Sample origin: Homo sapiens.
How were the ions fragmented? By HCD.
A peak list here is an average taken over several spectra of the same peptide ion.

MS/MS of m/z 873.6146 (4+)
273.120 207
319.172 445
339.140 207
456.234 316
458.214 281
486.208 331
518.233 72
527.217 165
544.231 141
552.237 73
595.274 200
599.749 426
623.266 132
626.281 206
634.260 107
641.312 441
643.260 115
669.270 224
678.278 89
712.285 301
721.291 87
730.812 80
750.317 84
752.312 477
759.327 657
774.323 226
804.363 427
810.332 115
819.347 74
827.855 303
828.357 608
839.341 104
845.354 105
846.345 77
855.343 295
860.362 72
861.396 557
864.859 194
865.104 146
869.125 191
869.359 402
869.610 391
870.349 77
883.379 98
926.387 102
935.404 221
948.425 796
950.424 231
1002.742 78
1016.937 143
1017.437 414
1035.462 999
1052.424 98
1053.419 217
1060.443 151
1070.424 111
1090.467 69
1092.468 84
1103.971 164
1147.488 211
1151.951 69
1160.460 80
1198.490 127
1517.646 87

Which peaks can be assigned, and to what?
273.120 (internal SGQ) | 319.172 (y3) | 339.140 (internal HGSG) | 456.234 (y4) | 458.214 (a5) | 486.208 (b5) | 518.233 (y10++) | 552.237 (y17+++) | 595.274 (a6) | 599.749 (b12++) | 623.266 (b6) | 634.260 (b13-H2O++) | 641.312 (y6) | 643.260 (b13++) | 678.278 (y20+++) | 721.291 (b15-H2O++) | 730.812 (y15++) | 750.317 (y16-H2O++) | 752.312 (b7) | 759.327 (y16++) | 804.363 (y7) | 819.347 (y17-NH3++) | 827.855 (y17++) | 839.341 (b8) | 846.345 (b17-H2O++) | 855.343 (b17++) | 861.396 (y8) | 869.125 (precursor-H2O++++) | 869.359 (precursor-NH3++++) | 869.610 (precursor-NH3++++ isotope) | 883.379 (y18-NH3++) | 926.387 (b9) | 935.404 (y19++) | 948.425 (y9) | 1002.742 (y30+++) | 1016.937 (y20++) | 1017.437 (y10-H2O) | 1035.462 (y10) | 1052.424 (b11-H2O) | 1060.443 (y21++) | 1070.424 (b11) | 1103.971 (y22++) | 1147.488 (y23++) | 1151.951 (b24-NH3++) | 1160.460 (b24++) | 1198.490 (b12) | 1517.646 (y16)

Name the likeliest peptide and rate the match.
SGFGHHESSSGQSSSYSQHGSGSGHSSGYGQHGSR
Confidence: 99%